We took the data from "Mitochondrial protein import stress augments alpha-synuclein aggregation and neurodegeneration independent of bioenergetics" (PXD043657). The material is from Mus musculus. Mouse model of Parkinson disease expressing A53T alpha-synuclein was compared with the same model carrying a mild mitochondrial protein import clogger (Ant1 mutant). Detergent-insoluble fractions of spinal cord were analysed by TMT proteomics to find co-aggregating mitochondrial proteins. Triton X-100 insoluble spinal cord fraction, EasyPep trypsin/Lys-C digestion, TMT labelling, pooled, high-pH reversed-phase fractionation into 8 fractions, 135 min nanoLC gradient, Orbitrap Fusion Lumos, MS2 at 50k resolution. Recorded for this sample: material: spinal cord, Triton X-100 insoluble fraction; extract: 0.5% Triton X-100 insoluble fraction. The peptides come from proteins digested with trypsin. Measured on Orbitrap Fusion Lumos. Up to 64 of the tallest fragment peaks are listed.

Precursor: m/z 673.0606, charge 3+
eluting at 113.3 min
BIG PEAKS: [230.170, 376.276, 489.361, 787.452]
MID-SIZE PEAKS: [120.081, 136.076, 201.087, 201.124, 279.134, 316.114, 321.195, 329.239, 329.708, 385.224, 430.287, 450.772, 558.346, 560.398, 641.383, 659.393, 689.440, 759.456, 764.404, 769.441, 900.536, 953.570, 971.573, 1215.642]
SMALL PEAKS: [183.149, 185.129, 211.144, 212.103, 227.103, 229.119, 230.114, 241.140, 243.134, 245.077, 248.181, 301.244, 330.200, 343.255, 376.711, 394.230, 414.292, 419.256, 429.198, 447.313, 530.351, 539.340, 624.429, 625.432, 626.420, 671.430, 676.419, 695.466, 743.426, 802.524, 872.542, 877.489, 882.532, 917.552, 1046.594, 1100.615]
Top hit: (tmt)-VTQTQLAEDIEALK(tmt)
P(correct): 0.99
Modifications: a TMT 6/10/11-plex tag on the N-terminus and a TMT 6/10/11-plex tag on K14
Molecular formula: C83[13C]8H155N19[15N]2O29
Theoretical neutral mass: 2016.1509 Da
Precursor mass error: +4.5 ppm
Intensity explained: 74%
Cleavages seen: 13 of 13
Protein: Transmembrane and coiled-coil domain protein 3 (Tmcc3, Q8R310)
Measured neutral mass: 2016.160 Da
Order taken from the database: none
Peak labels: 185.129 internal-LA; 201.087 internal-AE; 201.124 internal-DI-CO; 212.103 internal-TQ-H2O; 229.119 internal-DI; 230.114 internal-TQ; 230.170 tag ion; 243.134 internal-IE; 245.077 internal-ED; 301.244 a1; 316.114 internal-AED; 329.239 b1; 376.276 y1; 429.198 internal-LAED; 430.287 b2; 489.361 y2; 530.351 a3; 558.346 b3; 560.398 y3; 641.383 b4-H2O; 659.393 b4; 671.430 y4-H2O; 689.440 y4; 759.456 a5; 769.441 b5-H2O; 787.452 b5; 802.524 y5; 872.542 a6; 882.532 b6-H2O; 900.536 b6; 917.552 y6; 953.570 b7-H2O; 971.573 b7; 1046.594 y7; 1100.615 b8; 1215.642 b9